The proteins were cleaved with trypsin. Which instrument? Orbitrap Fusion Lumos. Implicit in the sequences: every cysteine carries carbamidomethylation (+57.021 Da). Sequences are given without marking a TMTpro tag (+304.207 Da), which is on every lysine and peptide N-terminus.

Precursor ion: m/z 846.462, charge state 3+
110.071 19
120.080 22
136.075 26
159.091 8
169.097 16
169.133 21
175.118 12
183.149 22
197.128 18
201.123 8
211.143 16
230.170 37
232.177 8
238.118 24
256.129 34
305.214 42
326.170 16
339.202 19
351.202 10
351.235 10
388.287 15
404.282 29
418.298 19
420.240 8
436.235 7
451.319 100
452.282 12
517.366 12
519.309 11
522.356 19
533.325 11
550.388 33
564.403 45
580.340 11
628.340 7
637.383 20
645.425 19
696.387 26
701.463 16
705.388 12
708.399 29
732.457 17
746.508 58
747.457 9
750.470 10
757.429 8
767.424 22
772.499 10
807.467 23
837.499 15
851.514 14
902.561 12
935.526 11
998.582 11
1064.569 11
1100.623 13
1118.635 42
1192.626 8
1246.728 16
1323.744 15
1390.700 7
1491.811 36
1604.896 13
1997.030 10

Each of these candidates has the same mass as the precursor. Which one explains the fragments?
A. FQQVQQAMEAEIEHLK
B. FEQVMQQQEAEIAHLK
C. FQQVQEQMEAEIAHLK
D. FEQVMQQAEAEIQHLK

Which one? C, FQQVQEQMEAEIAHLK.

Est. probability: 99%
Peak identities:
ion	m/z
y1	451.319
y2	564.403
y3	701.463
y3++	351.235
y4	772.499
b1	452.282
b2	580.340
b3	708.399
b4	807.467
b5	935.526
b6	1064.569
b7	1192.626
H immonium	110.071
F immonium	120.080
whole tag	305.214
Probable co-eluting peptide: VLQSLGSEPIQYAVPVVK/3 at m/z 845.84, with b2 517.366, y2 550.388, b3 645.425, b4 732.457, y4 746.508, b6 902.561, b8 1118.635